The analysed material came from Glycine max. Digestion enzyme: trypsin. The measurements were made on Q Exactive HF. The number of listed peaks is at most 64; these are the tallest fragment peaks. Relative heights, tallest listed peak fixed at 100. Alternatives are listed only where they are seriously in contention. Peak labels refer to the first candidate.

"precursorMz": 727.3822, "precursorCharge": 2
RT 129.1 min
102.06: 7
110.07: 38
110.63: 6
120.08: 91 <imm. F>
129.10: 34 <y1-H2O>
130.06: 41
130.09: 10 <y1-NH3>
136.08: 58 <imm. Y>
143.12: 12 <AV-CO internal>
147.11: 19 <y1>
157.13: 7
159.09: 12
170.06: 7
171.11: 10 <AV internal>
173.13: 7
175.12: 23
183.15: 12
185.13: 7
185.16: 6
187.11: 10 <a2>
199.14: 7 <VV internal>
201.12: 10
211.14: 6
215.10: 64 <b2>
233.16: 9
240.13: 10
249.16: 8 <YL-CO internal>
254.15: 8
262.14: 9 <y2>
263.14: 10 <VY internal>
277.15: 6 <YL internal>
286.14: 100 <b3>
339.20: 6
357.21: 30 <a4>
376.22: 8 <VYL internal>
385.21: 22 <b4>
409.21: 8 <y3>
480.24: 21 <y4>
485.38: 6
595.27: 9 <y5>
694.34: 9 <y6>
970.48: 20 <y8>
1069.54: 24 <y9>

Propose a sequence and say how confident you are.
1. VDAVVYLVDAFDK - very high

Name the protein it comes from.
small monomeric GTPase (LOC100499682, I1MGG9), residues 88 to 100; the same sequence is also encoded elsewhere (other genes: 5).

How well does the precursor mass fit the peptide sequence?
Theory gives m/z 727.3823; the error is then -0.1 ppm.